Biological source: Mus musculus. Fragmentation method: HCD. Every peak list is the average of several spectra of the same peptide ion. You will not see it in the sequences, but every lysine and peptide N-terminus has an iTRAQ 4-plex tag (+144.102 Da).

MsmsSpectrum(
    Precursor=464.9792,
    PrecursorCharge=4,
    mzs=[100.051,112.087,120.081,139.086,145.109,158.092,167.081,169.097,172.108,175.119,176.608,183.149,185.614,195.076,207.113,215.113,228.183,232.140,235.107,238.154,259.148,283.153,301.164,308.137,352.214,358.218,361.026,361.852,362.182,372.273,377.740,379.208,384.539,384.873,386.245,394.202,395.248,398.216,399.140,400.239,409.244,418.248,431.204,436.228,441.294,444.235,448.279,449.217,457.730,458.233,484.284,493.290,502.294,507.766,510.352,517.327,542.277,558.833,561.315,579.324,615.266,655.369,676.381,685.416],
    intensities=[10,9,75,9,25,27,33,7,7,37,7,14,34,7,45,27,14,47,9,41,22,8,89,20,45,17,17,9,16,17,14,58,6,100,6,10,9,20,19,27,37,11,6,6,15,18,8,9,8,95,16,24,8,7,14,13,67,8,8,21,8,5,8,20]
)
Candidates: {"SS(ph)PFKVS(ph)PLSFGR": "70%", "S(ph)SPFKVS(ph)PLSFGR": "25%"}
Protein's organism: Mus musculus
Ion assignments for the first candidate: 112.087 -> immonium R-NH3, 120.081 -> immonium F, 145.109 -> cleaved tag, 158.092 -> y1-NH3+, 175.119 -> y1+, 207.113 -> int SF-CO, 215.113 -> y2-NH3+, 232.140 -> b1+, 235.107 -> int SF, 301.164 -> b2-H3PO4+, 362.182 -> y3-NH3+, 372.273 -> int KV, 379.208 -> y3+, 398.216 -> b3-H3PO4+, 399.140 -> b2+, 409.244 -> b5-H3PO4++, 449.217 -> y4-NH3+, 458.233 -> b5++, 507.766 -> b6++, 517.327 -> int PFK, 542.277 -> b7-H3PO4++, 558.833 -> y9-H3PO4++, 561.315 -> y5-H2O+, 579.324 -> y5+, 676.381 -> y6+